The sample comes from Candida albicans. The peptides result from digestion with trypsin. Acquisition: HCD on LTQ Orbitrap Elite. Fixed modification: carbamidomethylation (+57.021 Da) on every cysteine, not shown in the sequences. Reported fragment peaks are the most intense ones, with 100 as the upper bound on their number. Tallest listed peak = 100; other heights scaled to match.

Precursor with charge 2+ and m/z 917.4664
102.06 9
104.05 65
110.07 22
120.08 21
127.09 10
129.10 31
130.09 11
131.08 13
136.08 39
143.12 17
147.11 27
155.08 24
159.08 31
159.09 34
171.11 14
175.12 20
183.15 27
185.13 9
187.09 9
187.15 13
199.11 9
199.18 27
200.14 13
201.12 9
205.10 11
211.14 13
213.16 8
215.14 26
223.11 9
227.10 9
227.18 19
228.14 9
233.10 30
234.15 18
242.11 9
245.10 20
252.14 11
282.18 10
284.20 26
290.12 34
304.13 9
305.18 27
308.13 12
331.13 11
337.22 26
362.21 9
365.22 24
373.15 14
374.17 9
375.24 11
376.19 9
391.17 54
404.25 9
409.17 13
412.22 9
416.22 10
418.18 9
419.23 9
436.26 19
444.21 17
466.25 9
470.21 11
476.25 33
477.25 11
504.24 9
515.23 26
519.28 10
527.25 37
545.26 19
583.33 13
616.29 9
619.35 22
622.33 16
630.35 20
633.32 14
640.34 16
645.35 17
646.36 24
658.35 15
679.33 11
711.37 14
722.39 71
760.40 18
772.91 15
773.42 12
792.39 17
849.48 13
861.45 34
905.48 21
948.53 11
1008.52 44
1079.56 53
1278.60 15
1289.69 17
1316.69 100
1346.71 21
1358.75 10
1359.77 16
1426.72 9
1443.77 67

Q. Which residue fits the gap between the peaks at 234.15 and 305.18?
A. The difference is 71.03, which corresponds to alanine (A), residue mass 71.04.

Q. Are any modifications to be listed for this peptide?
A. Negative.

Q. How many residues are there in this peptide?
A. 20 residues in total.

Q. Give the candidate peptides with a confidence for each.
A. SAMTPGPIAFTNGLGGGASK
Reliability: confident, 99%

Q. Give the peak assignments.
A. 104.05 = imm(M), 120.08 = imm(F), 129.10 = y1-18, 130.09 = y1-17, 131.08 = a2, 147.11 = y1, 159.08 = b2, 228.14 = GLG internal, 234.15 = y2, 252.14 = PGP internal, 282.18 = PIA internal, 290.12 = b3, 304.13 = AMT internal, 305.18 = y3, 362.21 = y4, 365.22 = PGPI internal, 373.15 = b4-18, 391.17 = b4, 419.23 = y5, 436.26 = PGPIA internal, 470.21 = b5-18, 476.25 = y6, 583.33 = PGPIAF internal, 645.35 = y14(2+), 646.36 = y8, 722.39 = y16(2+), 760.40 = y9, 772.91 = y17(2+), 861.45 = y10, 1008.52 = y11, 1079.56 = y12, 1289.69 = y14, 1346.71 = y15, 1426.72 = y16-17, 1443.77 = y16

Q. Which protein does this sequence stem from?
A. Aqy1p (AQY1, Q5A1Z4), residues 143 to 162.